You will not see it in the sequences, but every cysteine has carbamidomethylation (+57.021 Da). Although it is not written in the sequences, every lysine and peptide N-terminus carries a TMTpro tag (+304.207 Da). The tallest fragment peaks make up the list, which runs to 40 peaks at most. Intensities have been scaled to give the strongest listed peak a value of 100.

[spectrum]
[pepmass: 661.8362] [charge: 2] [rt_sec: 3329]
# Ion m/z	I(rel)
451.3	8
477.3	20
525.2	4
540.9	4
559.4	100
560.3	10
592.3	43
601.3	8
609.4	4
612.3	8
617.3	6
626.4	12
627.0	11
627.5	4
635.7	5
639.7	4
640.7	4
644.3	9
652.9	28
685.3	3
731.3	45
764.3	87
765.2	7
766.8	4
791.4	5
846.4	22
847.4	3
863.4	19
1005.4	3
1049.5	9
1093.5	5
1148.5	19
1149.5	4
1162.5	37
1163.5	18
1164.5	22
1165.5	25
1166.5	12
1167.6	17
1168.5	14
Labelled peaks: 559.4 [y4]; 731.3 [y6]; 846.4 [y7]; 477.3 [b2]; 592.3 [b3]; 764.3 [b5]; 863.4 [b6]; 1049.5 [b7]; 1148.5 [b8]; 652.9 [prec-H2O 2+]; 560.3 [y4 iso1]; 765.2 [b5 iso1]; 847.4 [y7 iso1]; 1149.5 [b8 iso1]
Peptide candidates:
1. GDDGDVWVR 0.99
Modifications: only the fixed ones | Theoretical neutral mass: 1321.6587 Da | Error: -0.7 ppm | Share of listed intensity explained: 62% | Cleavages seen: 6 of 8 | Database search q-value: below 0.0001 | Protein match: Malonyl CoA-acyl carrier protein transacylase (KY5_7337, A0A291QLM9) | Neutral mass: 1321.658 Da | Order not fixed by the main ion series: G1-D2, G4-D5

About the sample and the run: The sample was sourced from Streptomyces formicae. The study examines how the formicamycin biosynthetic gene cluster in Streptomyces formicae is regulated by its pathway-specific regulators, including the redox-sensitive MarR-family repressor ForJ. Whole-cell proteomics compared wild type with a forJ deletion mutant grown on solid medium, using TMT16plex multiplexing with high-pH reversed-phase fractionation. Sample conditions: material: whole-cell biomass; medium: SFM agar; time: 5 days growth. Cleaved with trypsin. Fragmentation: CID; instrument: Orbitrap Eclipse. Fragment tolerance: 0.5 m/z.